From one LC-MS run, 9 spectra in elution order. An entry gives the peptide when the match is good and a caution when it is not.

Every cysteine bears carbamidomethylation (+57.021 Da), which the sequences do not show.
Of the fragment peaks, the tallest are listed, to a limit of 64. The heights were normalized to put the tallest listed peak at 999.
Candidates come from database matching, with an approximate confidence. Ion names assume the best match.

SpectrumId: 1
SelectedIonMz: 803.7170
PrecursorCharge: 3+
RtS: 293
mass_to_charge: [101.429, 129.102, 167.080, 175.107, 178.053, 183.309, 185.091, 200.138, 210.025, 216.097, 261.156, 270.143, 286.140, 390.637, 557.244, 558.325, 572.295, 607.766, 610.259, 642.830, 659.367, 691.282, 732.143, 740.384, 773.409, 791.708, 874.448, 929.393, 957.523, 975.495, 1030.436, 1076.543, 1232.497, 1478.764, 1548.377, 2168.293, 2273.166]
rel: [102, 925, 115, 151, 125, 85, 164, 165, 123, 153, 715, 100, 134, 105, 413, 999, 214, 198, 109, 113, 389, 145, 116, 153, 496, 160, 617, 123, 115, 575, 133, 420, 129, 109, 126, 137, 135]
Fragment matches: y2 at 261.156; y5 at 558.325; y6 at 659.367; y7 at 773.409; y8 at 874.448; y9 at 975.495; y10 at 1076.543; b2 at 200.138; b8 at 929.393; b9 at 1030.436; y1-H2O at 129.102; b10-H2O^2 at 557.244; b11-H2O^2 at 607.766; int(TN) at 216.097
Call: AKEEQNNDTTTTTTTNTPTVNK
Probability: 90%
Could also be: -
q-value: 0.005

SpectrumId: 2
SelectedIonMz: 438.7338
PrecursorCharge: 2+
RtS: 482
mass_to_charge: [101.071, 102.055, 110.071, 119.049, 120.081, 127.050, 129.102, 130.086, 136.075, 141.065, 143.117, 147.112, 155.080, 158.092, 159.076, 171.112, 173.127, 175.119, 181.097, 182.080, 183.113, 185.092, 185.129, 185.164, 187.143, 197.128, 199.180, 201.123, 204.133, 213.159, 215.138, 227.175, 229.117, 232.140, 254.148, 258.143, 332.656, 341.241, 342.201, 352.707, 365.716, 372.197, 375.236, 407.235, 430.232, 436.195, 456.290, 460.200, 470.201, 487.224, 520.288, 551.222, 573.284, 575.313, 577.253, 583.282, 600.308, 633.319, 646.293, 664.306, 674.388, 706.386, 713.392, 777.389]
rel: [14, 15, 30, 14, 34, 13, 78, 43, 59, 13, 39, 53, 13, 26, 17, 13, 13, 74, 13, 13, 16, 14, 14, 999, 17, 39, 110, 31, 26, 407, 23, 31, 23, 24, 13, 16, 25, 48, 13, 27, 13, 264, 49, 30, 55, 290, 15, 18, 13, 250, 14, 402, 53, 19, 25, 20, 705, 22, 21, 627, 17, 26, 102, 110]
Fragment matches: y1 at 175.119; y2 at 232.140; y4 at 436.195; y5 at 551.222; y6 at 664.306; y6^2 at 332.656; y7 at 777.389; b2 at 213.159; y1-NH3 at 158.092; y4-CH4SO at 372.197; y5-CH4SO at 487.224; y6-CH4SO at 600.308; y6-H2O at 646.293; y7-CH4SO at 713.392; a2 at 185.164; int(LL-CO) at 199.180; int(LD-CO) at 201.123; int(LL) at 227.175; int(LD) at 229.117; int(LLD) at 342.201
Call: VLLDGM(ox)GR
Probability: 95%
Could also be: -
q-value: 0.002

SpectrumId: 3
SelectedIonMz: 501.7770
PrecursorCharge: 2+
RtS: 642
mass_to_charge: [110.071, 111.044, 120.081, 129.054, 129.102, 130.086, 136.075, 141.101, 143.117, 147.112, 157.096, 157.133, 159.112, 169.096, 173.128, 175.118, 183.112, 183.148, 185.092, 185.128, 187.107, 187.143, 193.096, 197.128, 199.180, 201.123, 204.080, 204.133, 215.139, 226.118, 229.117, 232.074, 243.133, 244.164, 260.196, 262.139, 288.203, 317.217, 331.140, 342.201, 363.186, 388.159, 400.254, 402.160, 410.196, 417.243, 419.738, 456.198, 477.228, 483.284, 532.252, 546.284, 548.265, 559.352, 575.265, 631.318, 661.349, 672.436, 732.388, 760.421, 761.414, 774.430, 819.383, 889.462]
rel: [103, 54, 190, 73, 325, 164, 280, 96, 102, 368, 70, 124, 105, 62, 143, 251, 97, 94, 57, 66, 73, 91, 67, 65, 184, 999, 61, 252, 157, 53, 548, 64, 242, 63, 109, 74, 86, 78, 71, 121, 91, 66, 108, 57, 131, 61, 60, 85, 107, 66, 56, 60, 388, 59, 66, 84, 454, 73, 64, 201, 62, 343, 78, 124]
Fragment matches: y1 at 147.112; y2 at 262.139; y3 at 363.186; y4 at 477.228; y5 at 548.265; y6 at 661.349; y7 at 774.430; b2 at 229.117; b3 at 342.201; y1-H2O at 129.102; y1-NH3 at 130.086; a2 at 201.123; int(ANTD) at 402.160
Call: DLLIANTDK
Probability: 98%
Could also be: -
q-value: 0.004

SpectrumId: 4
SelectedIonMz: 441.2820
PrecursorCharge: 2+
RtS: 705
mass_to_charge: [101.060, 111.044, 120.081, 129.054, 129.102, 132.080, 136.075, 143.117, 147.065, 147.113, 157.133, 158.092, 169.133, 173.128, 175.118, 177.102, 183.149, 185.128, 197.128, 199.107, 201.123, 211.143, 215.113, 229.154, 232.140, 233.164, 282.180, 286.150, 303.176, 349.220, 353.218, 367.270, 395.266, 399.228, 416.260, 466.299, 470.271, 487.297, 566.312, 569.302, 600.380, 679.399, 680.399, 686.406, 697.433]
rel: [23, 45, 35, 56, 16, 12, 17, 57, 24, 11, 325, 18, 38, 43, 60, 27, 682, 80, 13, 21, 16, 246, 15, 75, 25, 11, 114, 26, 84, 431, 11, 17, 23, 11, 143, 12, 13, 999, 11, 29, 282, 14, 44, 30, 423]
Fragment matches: y1 at 175.118; y2 at 232.140; y3 at 303.176; y4 at 416.260; y5 at 487.297; y6 at 600.380; y7 at 697.433; y7^2 at 349.220; b2 at 185.128; b3 at 282.180; b4 at 395.266; b5 at 466.299; y1-NH3 at 158.092; y2-NH3 at 215.113; y3-NH3 at 286.150; y5-NH3 at 470.271; a2 at 157.133; a4 at 367.270; int(IP-CO) at 183.149; int(IP) at 211.143
Call: AIPIALAGR
Probability: 98%
Could also be: -
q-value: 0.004

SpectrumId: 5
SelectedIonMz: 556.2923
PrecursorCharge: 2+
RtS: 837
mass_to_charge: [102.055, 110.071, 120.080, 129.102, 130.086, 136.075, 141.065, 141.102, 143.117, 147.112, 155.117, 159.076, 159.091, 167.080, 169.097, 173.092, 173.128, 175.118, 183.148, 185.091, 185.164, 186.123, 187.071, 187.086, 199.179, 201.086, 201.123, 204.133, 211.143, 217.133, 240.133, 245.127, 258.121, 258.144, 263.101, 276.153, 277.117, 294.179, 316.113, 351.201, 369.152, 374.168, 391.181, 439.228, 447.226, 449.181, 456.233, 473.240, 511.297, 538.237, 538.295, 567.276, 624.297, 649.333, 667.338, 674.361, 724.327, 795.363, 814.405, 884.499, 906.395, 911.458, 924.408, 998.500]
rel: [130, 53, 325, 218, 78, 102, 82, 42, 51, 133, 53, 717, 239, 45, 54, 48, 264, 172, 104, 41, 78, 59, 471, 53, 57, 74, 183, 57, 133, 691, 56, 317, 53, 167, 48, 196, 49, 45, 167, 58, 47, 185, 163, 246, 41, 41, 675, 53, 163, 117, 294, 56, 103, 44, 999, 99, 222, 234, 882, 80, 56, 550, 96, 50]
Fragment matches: y1 at 175.118; y3 at 439.228; y4 at 538.295; y5 at 667.338; y6 at 814.405; y7 at 911.458; y7^2 at 456.233; b2 at 201.123; y5-H2O at 649.333; y7-H2O^2 at 447.226; a2 at 173.128; int(SP-H2O) at 167.080; int(SP) at 185.091; int(PF-CO) at 217.133; int(PF) at 245.127; int(FE) at 277.117; int(PFE) at 374.168; int(PFEV) at 473.240; imm. E at 102.055; imm. F at 120.080; imm. Y at 136.075
Call: LSPFEVYTR
Probability: 99%
Could also be: -
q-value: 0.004

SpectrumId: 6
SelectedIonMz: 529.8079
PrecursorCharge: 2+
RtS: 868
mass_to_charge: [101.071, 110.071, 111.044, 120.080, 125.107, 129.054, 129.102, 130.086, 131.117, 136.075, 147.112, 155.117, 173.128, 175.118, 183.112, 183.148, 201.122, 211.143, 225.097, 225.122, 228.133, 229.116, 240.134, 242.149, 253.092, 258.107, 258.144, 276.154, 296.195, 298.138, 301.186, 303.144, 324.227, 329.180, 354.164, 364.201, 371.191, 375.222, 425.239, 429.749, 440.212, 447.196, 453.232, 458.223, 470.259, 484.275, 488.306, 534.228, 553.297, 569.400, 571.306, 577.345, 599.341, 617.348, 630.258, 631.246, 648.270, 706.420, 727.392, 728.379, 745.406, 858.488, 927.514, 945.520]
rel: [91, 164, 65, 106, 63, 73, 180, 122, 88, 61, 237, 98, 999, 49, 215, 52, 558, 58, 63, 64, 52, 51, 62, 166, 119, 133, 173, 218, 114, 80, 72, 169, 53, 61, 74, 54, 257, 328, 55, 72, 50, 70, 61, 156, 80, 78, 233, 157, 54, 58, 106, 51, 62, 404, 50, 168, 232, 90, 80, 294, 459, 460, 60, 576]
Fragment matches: y1 at 147.112; y2 at 276.154; y3 at 375.222; y4 at 488.306; y5 at 617.348; y6 at 745.406; y7 at 858.488; y7^2 at 429.749; y8 at 945.520; b2 at 201.122; b5 at 571.306; y1-H2O at 129.102; y1-NH3 at 130.086; y2-H2O at 258.144; y5-H2O at 599.341; y6-H2O at 727.392; y6-NH3 at 728.379; y6-H2O^2 at 364.201; y8-H2O at 927.514; b2-H2O at 183.112; b3-H2O at 296.195; b4-NH3 at 425.239; b5-H2O at 553.297; a2 at 173.128; int(VE) at 229.116; int(LQ) at 242.149; int(QE) at 258.107; int(SLQ) at 329.180; int(LQE) at 371.191; int(SLQE) at 458.223; int(QEIV) at 470.259; int(LQEI) at 484.275; imm. Q at 101.071
Call: LSLQEIVEK
Probability: 99%
Could also be: -
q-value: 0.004

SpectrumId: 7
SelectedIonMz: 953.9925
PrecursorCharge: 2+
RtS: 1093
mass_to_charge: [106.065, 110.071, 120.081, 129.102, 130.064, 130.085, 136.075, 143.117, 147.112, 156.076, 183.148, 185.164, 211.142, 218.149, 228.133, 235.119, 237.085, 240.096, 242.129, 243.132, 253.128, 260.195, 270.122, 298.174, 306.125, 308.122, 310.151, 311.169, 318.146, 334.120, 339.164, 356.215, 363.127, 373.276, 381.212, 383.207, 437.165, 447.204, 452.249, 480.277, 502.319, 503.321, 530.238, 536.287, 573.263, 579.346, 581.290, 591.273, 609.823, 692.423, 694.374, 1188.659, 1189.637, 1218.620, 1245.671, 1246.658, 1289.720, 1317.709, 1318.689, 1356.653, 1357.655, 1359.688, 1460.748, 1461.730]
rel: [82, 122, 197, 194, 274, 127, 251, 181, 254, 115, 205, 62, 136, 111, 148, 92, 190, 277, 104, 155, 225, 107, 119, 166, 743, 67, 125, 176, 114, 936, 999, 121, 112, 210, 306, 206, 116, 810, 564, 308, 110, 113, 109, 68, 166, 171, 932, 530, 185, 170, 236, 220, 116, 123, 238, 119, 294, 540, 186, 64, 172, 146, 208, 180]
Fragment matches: y1 at 147.112; y2 at 218.149; y3 at 381.212; y4 at 480.277; y5 at 579.346; y6 at 692.423; y11 at 1188.659; y12 at 1245.671; y14 at 1460.748; b2 at 334.120; b3 at 447.204; y1-H2O at 129.102; y1-NH3 at 130.085; b2-CH4SO at 270.122; b3-CH4SO at 383.207; b4-H2O at 530.238; a2 at 306.125; imm. Y at 136.075
Call: M(ox)WITNGPDANVLVVYAK
Probability: 98%
Could also be: -
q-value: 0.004

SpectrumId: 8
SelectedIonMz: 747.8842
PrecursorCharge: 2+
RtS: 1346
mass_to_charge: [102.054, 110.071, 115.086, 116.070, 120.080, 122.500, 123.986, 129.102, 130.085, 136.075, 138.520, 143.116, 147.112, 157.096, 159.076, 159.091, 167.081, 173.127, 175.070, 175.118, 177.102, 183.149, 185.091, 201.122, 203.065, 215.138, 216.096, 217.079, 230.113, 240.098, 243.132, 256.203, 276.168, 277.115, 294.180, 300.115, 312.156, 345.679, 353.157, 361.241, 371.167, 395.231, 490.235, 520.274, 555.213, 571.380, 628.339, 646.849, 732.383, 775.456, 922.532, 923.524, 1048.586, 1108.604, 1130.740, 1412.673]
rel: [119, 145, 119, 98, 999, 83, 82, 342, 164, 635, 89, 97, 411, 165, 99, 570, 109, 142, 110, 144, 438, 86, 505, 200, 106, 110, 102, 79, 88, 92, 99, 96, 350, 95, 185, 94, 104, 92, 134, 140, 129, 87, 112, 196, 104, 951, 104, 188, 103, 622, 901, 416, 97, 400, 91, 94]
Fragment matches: y1 at 147.112; y3 at 361.241; y5 at 571.380; y7 at 775.456; y8 at 922.532; y9 at 1108.604; y11^2 at 646.849; b2 at 203.065; b3 at 300.115; y1-H2O at 129.102; y1-NH3 at 130.085; b5-H2O at 555.213; a2 at 175.070; int(PS-CO) at 157.096; int(PS-H2O) at 167.081; int(PS) at 185.091; int(IT) at 215.138; int(PSW-H2O) at 353.157; int(PSW) at 371.167; imm. F at 120.080; imm. W at 159.091
Call: SDPSWFGFPITLK
Probability: 98%
Could also be: -
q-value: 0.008

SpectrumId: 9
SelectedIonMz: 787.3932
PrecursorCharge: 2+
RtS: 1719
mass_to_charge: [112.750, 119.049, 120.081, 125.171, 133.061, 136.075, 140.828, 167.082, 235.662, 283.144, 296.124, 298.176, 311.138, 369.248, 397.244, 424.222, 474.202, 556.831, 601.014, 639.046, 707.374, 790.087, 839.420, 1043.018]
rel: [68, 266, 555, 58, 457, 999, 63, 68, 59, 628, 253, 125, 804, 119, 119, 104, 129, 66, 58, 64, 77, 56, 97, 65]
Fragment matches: none
Call: unknown

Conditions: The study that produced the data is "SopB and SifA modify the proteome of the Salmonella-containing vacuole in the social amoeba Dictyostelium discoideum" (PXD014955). Species listed for the study: Dictyostelium discoideum and Salmonella enterica subsp. enterica serovar Typhimurium str. 14028S. Sample details: fraction: gel slice 6. The protein sample was treated with trypsin for digestion. Fragmentation was carried out by HCD, with Q Exactive as the instrument.